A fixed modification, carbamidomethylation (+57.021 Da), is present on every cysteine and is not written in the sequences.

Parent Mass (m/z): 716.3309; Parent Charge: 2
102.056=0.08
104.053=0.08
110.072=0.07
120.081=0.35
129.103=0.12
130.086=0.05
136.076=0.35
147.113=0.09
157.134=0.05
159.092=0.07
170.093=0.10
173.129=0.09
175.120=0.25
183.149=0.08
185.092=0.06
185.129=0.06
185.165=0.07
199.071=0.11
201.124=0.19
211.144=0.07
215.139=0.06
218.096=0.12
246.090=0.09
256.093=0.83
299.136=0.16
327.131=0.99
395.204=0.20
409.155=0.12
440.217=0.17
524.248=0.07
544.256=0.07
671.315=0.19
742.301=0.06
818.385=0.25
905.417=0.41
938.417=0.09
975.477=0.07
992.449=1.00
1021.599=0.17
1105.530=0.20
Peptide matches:
* TN[Ammonia-loss]GALSSFFEGYR	75%
Peak assignments:
E immonium 102.06
F immonium 120.08
Y immonium 136.08
int AL-28 157.13
int LS-28 173.13
y1 175.12
int AL 185.13
b2 199.07
int LS 201.12
b3 256.09
a4 299.14
b4 327.13
y3 395.20
b5 440.22
y4 524.25
y5 671.32
y6 818.39
y7 905.42
y8 992.45
y9 1105.53

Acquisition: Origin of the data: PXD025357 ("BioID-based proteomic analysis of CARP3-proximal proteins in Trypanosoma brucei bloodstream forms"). Species of origin: Trypanosoma brucei. Sample details: material: cells; time: bloodstream form. Proteins were proteolysed with trypsin. The experiment used Q Exactive as its mass spectrometer. Where isotope peaks gave a fragment's charge, it was converted to its singly charged m/z.